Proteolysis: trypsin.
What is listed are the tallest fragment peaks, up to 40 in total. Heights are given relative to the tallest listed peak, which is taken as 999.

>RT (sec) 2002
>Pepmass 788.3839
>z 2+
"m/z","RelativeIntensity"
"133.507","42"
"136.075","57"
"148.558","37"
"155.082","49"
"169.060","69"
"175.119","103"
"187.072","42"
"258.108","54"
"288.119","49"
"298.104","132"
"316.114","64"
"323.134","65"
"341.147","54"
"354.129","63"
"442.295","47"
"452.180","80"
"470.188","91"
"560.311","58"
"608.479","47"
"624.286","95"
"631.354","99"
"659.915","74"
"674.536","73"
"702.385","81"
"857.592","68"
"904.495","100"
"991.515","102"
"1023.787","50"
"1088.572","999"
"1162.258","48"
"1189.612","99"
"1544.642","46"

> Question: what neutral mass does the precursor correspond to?
Using (m/z − 1.00728) × 2, the mass is 1574.753 Da.

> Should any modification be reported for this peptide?
Nope.

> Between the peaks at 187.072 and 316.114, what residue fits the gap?
The spacing comes out at 129.042. That corresponds to glutamate (E), residue mass 129.043.

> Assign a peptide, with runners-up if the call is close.
EGEATPSTTAAATAAAR, probability 99%

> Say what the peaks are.
169.060 → b2-H2O
175.119 → y1
187.072 → b2
258.108 → internal GEA
288.119 → a3
298.104 → b3-H2O
316.114 → b3
470.188 → b5-H2O
560.311 → y6
631.354 → y7
702.385 → y8
904.495 → y10
991.515 → y11
1088.572 → y12
1189.612 → y13

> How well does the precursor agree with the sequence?
Computed m/z 788.3841, giving -0.2 ppm error.

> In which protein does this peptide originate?
DNA-dependent protein kinase catalytic subunit (PTSG_11836, F2U190, Salpingoeca rosetta), residues 1889 to 1905.